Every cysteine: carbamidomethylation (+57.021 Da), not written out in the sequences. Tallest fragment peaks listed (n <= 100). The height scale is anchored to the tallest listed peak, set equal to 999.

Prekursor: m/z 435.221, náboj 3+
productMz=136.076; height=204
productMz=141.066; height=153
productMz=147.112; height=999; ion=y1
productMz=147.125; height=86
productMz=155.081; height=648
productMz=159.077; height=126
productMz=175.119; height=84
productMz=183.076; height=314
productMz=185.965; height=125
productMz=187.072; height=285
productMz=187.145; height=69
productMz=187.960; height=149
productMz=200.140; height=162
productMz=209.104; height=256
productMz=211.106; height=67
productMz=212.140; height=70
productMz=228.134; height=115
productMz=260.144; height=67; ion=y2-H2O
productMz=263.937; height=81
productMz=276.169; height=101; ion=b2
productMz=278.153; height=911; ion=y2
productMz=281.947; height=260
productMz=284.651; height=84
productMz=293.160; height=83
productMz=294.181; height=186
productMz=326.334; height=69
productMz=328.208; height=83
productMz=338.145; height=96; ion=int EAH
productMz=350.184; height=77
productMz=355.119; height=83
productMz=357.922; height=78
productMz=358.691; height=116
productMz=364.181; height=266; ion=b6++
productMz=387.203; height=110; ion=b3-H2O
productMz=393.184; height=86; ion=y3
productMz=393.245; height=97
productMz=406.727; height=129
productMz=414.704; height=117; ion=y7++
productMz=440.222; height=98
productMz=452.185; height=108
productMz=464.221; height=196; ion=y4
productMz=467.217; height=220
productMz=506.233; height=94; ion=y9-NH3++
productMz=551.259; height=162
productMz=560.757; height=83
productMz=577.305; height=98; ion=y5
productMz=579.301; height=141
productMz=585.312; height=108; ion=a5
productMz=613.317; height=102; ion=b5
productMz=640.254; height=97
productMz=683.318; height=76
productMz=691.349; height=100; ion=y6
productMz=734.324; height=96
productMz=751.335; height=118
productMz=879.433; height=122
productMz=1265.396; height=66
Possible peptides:
* FKEAHNIADMK (99%)
Mods: none; Calculated monoisotopic mass: 1302.6391 Da; Intensity explained: 38%; Backbone bonds with an ion: 8 of 10; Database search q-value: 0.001; Cleavage: one end was not made by the enzyme; Order taken from the database: F1-K2, E3-A4

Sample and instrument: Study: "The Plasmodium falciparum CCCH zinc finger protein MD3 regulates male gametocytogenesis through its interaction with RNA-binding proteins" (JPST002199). The sample: organism: Plasmodium falciparum. Enzymatic digestion was performed using trypsin. Fragmentation mode: HCD.